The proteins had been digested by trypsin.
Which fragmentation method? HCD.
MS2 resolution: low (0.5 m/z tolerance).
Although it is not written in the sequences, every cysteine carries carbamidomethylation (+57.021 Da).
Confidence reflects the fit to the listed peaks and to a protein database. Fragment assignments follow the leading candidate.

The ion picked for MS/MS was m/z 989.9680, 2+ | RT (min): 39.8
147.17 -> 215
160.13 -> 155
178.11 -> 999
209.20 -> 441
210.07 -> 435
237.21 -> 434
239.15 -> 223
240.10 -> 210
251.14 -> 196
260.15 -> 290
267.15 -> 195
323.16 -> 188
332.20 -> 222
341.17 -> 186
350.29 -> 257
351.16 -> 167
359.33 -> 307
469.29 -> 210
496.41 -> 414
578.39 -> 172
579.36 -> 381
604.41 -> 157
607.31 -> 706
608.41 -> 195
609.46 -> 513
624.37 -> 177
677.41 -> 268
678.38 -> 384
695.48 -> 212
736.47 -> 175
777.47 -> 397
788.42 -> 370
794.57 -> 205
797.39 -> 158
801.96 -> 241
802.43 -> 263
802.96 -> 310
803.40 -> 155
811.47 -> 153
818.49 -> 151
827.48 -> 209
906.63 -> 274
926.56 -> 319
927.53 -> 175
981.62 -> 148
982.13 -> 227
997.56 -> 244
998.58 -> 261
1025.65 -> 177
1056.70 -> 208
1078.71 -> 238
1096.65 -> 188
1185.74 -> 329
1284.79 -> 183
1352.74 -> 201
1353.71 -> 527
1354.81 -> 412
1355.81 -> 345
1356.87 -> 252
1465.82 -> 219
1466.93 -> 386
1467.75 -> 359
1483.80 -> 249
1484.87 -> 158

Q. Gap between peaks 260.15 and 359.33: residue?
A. The two peaks differ by 99.18; this matches valine (V), residue mass 99.07.

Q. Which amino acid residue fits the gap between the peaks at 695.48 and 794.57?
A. The gap is 99.09, which matches valine (V), residue mass 99.07.

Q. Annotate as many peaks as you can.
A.
y1 +K 147.17
y2 +L 260.15
y3 +V 359.33
y4 +H 496.41
y5 +I 609.46
y9 1056.70
y10 +E 1185.74
y11 +V 1284.79
y14++ +EHA 811.47
b5 624.37
b6 +A 695.48
b7 +V 794.57
b13 1483.80
b2-H2O 239.15
b3-NH3 341.17
b4-H2O 469.29
b5-NH3 607.31
b6-H2O 677.41
b7-NH3 777.47
y12++ or b6-NH3 678.38
b5-NH3 isotope 608.41
b13 isotope 1484.87

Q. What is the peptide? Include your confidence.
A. QQTEHAVEGDCDIHVLK
Match probability: 99%